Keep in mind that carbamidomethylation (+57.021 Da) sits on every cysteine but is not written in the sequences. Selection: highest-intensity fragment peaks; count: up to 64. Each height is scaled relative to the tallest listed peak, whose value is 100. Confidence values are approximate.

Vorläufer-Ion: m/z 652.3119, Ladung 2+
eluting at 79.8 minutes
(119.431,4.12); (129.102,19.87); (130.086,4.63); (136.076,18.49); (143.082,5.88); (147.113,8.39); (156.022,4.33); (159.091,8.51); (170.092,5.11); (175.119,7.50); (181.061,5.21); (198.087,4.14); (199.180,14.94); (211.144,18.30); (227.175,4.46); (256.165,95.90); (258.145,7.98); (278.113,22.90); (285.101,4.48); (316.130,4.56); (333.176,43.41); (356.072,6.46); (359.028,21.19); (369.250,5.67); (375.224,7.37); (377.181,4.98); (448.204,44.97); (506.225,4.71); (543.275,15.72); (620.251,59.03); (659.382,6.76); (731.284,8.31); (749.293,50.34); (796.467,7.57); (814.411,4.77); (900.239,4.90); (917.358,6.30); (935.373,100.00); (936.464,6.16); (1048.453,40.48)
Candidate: AAIIWEGDN[Deamidated]GEK (99%)
Chemical formula: C57H86N14O21
Calculated mass: 1302.6092 Da
Precursor mass error: +0.0 ppm
Cleavages seen: 8 of 11
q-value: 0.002
Protein: Acetyl-coenzyme A synthetase (acsA, B9L9V3)
Measured neutral mass: 1302.609 Da
Residues the ladder does not order: G7-D8, G10-E11
Ion assignments: 147.113 y1, 333.176 y3, 448.204 y4, 620.251 y6, 749.293 y7, 935.373 y8, 1048.453 y9, 143.082 b2, 256.165 b3, 369.250 b4, 129.102 y1-H2O, 130.086 y1-NH3, 258.145 y2-H2O, 731.284 y7-H2O, 917.358 y8-H2O, 199.180 internal II-CO, 227.175 internal II, 316.130 internal WE, 159.091 imm W

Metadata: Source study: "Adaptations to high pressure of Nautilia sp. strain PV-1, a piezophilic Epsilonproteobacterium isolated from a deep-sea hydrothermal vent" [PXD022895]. The specimen is from Nautilia sp. PV-1. Experimental condition: strain: PV-1; material: cells; genome: NZ_CP026530. Protease used: trypsin. Instrument: Q Exactive HF.